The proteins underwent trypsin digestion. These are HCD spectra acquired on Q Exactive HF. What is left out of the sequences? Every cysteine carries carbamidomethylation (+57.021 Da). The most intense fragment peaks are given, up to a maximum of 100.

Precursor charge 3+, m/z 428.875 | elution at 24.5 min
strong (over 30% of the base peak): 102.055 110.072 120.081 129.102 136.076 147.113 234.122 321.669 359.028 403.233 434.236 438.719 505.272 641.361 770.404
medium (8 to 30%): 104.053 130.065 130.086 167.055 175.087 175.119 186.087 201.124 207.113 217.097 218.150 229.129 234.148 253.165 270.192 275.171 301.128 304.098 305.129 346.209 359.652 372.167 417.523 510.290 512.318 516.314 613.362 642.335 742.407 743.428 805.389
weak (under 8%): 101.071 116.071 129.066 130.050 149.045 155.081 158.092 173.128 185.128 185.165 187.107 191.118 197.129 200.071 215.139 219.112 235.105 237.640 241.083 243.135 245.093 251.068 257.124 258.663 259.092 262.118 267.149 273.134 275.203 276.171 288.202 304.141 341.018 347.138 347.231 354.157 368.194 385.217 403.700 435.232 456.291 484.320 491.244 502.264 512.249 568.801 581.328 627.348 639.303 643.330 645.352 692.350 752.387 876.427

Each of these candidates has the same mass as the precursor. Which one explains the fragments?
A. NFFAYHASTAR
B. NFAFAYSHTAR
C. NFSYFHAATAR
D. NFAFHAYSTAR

Answer: A
b and y ions matched: 10 for A, 4 for B, 3 for C and 5 for D.

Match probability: 99%
Ions assigned: 110.072 = imm H | 120.081 = imm F | 136.076 = imm Y | 158.092 = y1-NH3 | 175.119 = y1 | 229.129 = y2-NH3 | 234.122 = a2 | 245.093 = b2-NH3 | 262.118 = b2 | 321.669 = y6++ | 372.167 = int AYH | 434.236 = y4 | 438.719 = y8++ | 505.272 = y5 | 512.249 = y9++ | 642.335 = y6 | 805.389 = y7 | 876.427 = y8
Likely also present: IRLEEELVER/3 at m/z 429.24, with 270.192 = b2 | 512.318 = b4 | 516.314 = y4 | 641.361 = b5 | 645.352 = y5 | 770.404 = b6